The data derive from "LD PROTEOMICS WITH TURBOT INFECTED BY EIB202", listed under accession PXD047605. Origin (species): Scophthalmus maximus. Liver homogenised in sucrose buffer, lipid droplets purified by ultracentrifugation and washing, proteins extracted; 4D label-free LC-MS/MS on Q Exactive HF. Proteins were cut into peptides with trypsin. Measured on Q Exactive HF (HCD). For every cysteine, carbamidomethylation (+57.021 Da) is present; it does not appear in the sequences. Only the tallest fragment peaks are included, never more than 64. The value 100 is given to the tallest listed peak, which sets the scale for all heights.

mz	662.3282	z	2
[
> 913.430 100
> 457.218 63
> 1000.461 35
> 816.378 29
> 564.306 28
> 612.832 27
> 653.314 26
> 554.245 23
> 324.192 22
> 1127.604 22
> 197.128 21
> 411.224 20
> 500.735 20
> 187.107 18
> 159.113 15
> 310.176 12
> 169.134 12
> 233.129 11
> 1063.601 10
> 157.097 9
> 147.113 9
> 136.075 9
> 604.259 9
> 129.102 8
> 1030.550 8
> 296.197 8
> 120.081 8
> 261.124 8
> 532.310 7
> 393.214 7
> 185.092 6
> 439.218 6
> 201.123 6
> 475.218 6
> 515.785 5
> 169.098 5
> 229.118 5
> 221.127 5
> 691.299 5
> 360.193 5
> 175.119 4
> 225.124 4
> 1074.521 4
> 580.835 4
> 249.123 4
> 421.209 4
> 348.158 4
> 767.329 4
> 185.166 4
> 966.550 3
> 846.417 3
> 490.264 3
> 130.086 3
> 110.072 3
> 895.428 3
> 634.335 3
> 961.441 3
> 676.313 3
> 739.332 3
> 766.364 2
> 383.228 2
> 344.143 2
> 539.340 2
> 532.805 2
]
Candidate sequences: {"[Gln->pyro-Glu]-QIVSPYVDEYK": "very strong"}
Mods: cyclisation to pyroglutamate on the N-terminus
Formula: C62H90N12O20
Backbone bonds with an ion: 9 of 10
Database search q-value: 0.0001
Order taken from the database: Q1-I2
Assigned peaks:
129.102 y_1-H2O+
130.086 y_1-NH3+
136.075 Imm-Y
147.113 y_1+
157.097 int(SP-CO)
159.113 int(VS-CO)
169.098 int(VS-H2O)
185.092 int(SP)
187.107 int(VS)
197.128 a_2+
225.124 b_2+
233.129 int(PY-CO)
261.124 int(PY)
296.197 a_3+
310.176 y_2+
324.192 b_3+
344.143 int(VDE)
348.158 int(SPY)
360.193 int(PYV)
383.228 a_4+
393.214 b_4-H2O+
411.224 b_4+
421.209 y_3-H2O+
439.218 y_3+
457.218 y_7++
475.218 int(PYVD)
490.264 b_5-H2O+
500.735 y_8++
554.245 y_4+
604.259 int(PYVDE)
653.314 y_5+
767.329 int(PYVDEY)
816.378 y_6+
895.428 y_7-H2O+
913.430 y_7+
1000.461 y_8+